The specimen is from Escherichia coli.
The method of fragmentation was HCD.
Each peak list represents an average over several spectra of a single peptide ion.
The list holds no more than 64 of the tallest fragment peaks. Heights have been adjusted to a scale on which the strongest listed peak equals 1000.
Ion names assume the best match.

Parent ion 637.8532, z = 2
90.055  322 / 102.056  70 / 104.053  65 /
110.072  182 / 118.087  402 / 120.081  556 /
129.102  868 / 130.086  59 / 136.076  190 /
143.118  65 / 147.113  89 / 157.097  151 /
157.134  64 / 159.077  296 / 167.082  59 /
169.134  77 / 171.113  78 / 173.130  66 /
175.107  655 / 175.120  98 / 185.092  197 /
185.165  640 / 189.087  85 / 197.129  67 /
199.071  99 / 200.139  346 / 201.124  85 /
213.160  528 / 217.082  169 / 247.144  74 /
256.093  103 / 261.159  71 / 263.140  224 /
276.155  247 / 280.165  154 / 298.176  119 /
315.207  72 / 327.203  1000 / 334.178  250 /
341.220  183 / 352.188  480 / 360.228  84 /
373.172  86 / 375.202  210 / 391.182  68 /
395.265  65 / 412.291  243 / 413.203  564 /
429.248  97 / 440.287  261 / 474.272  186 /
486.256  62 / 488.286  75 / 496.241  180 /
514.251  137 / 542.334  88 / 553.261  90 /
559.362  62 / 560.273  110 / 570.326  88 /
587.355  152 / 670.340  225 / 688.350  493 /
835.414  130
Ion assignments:
| m/z | ion |
|---|---|
| 118.087 | y1 +V |
| 175.107 | y2 +G |
| 276.155 | y3 +T |
| 391.182 | y4 +D |
| 688.350 | y7 +PSI |
| 835.414 | y8 +F |
| 213.160 | b2 +VL |
| 327.203 | b3 +N |
| 440.287 | b4 +I |
| 587.355 | b5 +F |
| 157.097 | y2-H2O |
| 373.172 | y4-H2O |
| 486.256 | y5-H2O |
| 670.340 | y7-H2O |
| 570.326 | b5-NH3 |
| 185.165 | a2 |
| 412.291 | a4 |
| 559.362 | a5 |
| 159.077 | int(TG) |
| 167.082 | int(PS-H2O) |
| 173.130 | int(SI-CO) |
| 185.092 | int(PS) |
| 189.087 | int(DT-CO) |
| 199.071 | int(DT-H2O) |
| 201.124 | int(SI) |
| 217.082 | int(DT) |
| 261.159 | int(IF) |
| 280.165 | int(PSI-H2O) |
| 298.176 | int(PSI) |
| 341.220 | int(LNI) |
| 375.202 | int(NIF) |
| 413.203 | int(PSID) |
| 488.286 | int(LNIF) |
| 514.251 | int(PSIDT) |
| 120.081 | imm. F |
Interpretation: VLNIFPSIDTGV (confidence 99%)
Molecular formula: C59H95N13O18
Theoretical neutral mass: 1273.6918 Da
Bond coverage: 8 of 11
Source protein: Thiol peroxidase (tpx, P0A862)
Protein positions: 49-60
Taxon: Escherichia coli